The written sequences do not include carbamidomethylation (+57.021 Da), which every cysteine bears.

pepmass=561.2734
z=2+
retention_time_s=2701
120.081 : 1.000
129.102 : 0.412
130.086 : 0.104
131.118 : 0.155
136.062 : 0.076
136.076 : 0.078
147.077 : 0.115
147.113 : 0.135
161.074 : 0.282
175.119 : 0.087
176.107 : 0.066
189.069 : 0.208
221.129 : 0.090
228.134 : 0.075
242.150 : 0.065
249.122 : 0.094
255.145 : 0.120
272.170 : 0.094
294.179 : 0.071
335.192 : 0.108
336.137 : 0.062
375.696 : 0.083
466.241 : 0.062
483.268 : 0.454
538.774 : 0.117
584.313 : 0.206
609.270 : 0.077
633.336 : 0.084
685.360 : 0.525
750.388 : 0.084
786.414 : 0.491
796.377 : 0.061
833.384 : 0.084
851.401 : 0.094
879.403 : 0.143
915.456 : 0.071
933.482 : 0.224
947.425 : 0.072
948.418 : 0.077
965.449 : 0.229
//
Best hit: GMFTTTPNPR
Estimated confidence: 99%
Elemental formula: C48H76N14O15S
Monoisotopic mass: 1120.5335 Da
Matched intensity: 61%
Bond coverage: 7 of 9
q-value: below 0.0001
Species: Cupriavidus metallidurans
Observed mass: 1120.532 Da
Fragment matches:
y1 +R	175.12
y2 +P	272.17
y4 +PN	483.27
y5 +T	584.31
y6 +T	685.36
y7 +T	786.41
y8 +F	933.48
b2 +GM	189.07
b3 +F	336.14
b9	947.43
y2-NH3	255.15
y4-NH3	466.24
y8-H2O	915.46
a2	161.07
FT-CO internal	221.13
FT internal	249.12
Imm-F	120.08

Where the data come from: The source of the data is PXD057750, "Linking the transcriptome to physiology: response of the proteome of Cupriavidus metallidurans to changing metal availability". This sample is of Cupriavidus metallidurans CH34 origin. The protein sample was treated with trypsin for digestion. Instrument and fragmentation method: Orbitrap Exploris 480, HCD.